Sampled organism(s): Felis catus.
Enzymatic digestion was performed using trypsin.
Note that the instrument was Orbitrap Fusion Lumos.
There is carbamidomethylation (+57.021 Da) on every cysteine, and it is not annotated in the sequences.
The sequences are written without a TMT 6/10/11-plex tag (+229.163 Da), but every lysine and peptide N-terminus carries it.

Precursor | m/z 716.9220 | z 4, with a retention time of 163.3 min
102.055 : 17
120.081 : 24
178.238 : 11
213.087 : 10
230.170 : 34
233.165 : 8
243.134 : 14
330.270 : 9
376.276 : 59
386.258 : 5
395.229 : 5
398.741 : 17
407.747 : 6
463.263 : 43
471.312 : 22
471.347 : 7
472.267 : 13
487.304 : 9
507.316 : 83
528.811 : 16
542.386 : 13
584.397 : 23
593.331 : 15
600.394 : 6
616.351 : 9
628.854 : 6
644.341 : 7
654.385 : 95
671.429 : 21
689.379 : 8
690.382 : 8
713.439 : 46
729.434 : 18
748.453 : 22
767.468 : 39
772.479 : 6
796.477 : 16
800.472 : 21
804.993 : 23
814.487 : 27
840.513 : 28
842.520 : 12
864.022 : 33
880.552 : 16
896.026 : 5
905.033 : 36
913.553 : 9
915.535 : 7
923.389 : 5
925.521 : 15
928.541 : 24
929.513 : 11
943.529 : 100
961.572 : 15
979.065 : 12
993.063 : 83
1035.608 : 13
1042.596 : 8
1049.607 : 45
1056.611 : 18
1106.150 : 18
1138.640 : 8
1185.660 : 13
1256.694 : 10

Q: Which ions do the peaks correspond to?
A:
imm E	102.055
imm F	120.081
intact tag	230.170
internal LE	243.134
y1	376.276
b2	471.312
internal LK	471.347
internal KE	487.304
y2	507.316
internal ALK	542.386
b3	584.397
internal LKE	600.394
internal KEE	616.351
y3	654.385
internal EALK	671.429
b4	713.439
internal LKEE	729.434
y8 2+	748.453
y4	767.468
b5-H2O	796.477
y9 2+	804.993
b5	814.487
y10 2+	840.513
b11 2+	864.022
y5	880.552
y11-H2O 2+	896.026
y11 2+	905.033
a6	915.535
b6-H2O	925.521
b12 2+	928.541
b6	943.529
y12 2+	961.572
b13 2+	993.063
b14 2+	1049.607
b7	1056.611
b15 2+	1106.150
y7	1138.640
b8	1185.660
b9	1256.694

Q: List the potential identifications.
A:
- LQLETEIEALKEELLFMK 0.99

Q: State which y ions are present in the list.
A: y1, y2, y3, y4, y5, y7, y8, y9, y10, y11 and y12.

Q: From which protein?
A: IF rod domain-containing protein (KRT18, A0ABI8AM73), residues 197 to 214 (shared; other genes: 1).

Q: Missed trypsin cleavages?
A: Missed sites: 1, after K11.